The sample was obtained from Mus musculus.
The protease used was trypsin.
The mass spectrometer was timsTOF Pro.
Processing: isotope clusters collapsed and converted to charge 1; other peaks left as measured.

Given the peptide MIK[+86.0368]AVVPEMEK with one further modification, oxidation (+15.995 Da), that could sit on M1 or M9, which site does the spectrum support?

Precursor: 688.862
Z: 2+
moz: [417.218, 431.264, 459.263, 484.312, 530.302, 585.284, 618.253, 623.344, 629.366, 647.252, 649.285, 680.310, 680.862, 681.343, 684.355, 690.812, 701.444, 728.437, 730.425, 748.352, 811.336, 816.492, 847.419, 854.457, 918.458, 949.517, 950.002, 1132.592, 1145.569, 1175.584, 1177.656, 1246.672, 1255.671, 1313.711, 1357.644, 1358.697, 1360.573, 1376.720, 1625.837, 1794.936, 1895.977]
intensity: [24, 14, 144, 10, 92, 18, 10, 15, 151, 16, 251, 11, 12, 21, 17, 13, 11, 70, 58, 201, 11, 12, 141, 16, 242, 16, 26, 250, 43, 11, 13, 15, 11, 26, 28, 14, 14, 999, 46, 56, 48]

Assigned site M9: MIK[+86.0368]AVVPEM[+15.9949]EK. The ion evidence from y(5) at 649.285, y(8) at 918.458 and y(9) at 1132.592 matches a modified M9 and not a modification on M1.

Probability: 0.90
Explained peaks:
- y(5), 649.285
- y(6) +V, 748.352
- y(7) +V, 847.419
- y(8) +A, 918.458
- y(9) +K[+86.0368], 1132.592
- y(10)++ +I, 623.344
- b(3) +MIK[+86.0368], 459.263
- b(4) +A, 530.302
- b(5) +V, 629.366
- b(6) +V, 728.437
- y(5)-CH4SO, 585.284
- y(6)-CH4SO, 684.355
- y(8)-CH4SO, 854.457
- a(3), 431.264
- parent, 1376.720
- int(K[+86.0368]AVV), 484.312